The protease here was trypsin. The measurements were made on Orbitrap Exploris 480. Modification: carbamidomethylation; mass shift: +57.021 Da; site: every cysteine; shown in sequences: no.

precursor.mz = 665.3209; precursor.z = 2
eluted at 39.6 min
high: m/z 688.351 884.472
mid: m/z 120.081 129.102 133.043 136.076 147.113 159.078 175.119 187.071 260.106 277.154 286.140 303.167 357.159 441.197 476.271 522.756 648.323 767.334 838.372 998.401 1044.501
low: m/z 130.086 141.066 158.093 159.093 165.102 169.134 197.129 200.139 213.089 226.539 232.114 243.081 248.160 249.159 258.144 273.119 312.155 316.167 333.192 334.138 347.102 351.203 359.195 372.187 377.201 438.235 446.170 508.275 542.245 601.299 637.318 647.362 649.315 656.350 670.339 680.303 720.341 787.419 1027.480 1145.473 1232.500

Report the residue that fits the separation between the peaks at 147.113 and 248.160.
That is a gap of 101.047, so it matches threonine (T) (residue mass 101.048).

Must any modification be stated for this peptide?
No modifications to list.

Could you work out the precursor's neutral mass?
The calculation (m/z − 1.00728) × 2 returns 1328.627 Da.

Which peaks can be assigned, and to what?
m/z 147.113: y1 +K
m/z 248.160: y2 +T
m/z 377.201: y3 +E
m/z 476.271: y4 +V
m/z 688.351: y6 +PD
m/z 787.419: y7 +V
m/z 884.472: y8 +P
m/z 1044.501: y9 +C
m/z 522.756: y9²⁺
m/z 187.071: b2 +GE
m/z 286.140: b3 +V
m/z 446.170: b4 +C
m/z 129.102: y1-H2O
m/z 130.086: y1-NH3
m/z 359.195: y3-H2O
m/z 670.339: y6-H2O
m/z 1027.480: y9-NH3
m/z 159.078: a2
m/z 258.144: a3
m/z 169.134: int PV-CO
m/z 197.129: int PV
m/z 213.089: int PD
m/z 260.106: int VC
m/z 312.155: int VPD
m/z 357.159: int VCP
m/z 441.197: int PDVE
m/z 508.275: int PVPDV
m/z 542.245: int PDVET
m/z 637.318: int PVPDVE
m/z 133.043: imm C(cam)

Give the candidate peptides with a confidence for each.
GEVCPVPDVETK
Confidence in the match: near certain
Probably co-isolated: VSFCASSESAMR (2+, m/z 666.29): y1 175.119, y6 680.303, y7 767.334, y8 838.372, y9 998.401, y10 1145.473, y11 1232.500